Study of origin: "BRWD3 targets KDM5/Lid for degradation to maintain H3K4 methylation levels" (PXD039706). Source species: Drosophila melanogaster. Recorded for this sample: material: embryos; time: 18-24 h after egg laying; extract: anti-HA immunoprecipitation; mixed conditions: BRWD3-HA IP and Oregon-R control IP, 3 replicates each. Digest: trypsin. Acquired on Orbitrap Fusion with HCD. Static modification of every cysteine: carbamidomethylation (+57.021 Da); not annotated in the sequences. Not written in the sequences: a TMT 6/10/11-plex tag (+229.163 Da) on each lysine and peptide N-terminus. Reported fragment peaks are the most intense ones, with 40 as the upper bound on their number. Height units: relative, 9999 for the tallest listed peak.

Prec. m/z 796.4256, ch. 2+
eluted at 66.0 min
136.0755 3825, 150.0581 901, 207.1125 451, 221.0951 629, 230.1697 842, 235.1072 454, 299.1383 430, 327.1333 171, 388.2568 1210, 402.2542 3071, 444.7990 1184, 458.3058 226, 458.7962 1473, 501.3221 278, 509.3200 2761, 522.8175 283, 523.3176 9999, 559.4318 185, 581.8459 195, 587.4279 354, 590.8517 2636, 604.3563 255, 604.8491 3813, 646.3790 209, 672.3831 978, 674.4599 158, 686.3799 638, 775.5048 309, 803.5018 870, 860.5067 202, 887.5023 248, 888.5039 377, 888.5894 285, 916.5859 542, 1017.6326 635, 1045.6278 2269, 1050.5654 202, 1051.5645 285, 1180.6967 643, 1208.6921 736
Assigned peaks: 136.0755 (imm. Y); 150.0581 (y1+); 207.1125 (internal-YA-CO); 221.0951 (y2+); 230.1697 (intact tag); 235.1072 (internal-YA); 299.1383 (internal-YY-CO); 327.1333 (internal-YY); 458.7962 (b4++); 523.3176 (b5++); 559.4318 (a1+); 587.4279 (b1+); 604.8491 (b6++); 674.4599 (b2+); 686.3799 (b7++); 775.5048 (a3+); 803.5018 (b3+); 888.5894 (a4+); 916.5859 (b4+); 1017.6326 (a5+); 1045.6278 (b5+); 1180.6967 (a6+); 1208.6921 (b6+)
Candidate sequences:
1. KSEIEYYAM	very high, 99%
PTMs: only the fixed ones
Calculated mass: 1590.8369 Da
Backbone bonds with an ion: 8 of 8
Precursor neutral mass: 1590.837 Da
Termini: one end was not made by the enzyme
Residues the ladder does not order: none